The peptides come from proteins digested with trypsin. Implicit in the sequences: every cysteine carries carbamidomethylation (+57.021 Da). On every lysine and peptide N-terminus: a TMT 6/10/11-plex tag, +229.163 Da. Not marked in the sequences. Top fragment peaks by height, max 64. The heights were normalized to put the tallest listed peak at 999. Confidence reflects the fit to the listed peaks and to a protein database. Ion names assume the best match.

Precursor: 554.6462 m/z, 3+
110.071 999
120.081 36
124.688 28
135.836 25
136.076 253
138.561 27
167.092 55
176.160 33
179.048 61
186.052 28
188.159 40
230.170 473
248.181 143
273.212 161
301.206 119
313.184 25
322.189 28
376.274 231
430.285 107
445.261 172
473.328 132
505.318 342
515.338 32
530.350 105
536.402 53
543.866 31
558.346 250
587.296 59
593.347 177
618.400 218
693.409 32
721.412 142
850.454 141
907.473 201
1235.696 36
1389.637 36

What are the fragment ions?
110.071,imm H
136.076,imm Y
230.170,tag ion
376.274,y1
445.261,b2
505.318,y2
530.350,a3
558.346,b3
618.400,y3
721.412,b4
850.454,b5
907.473,b6

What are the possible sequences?
TNLYEGHIEK (0.99)

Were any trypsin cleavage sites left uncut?
Zero.

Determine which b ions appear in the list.
b2, b3, b4, b5 and b6.

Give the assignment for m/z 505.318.
Ion y2 is the peak at m/z 505.318: the last 2 residues (EK), charge 1+.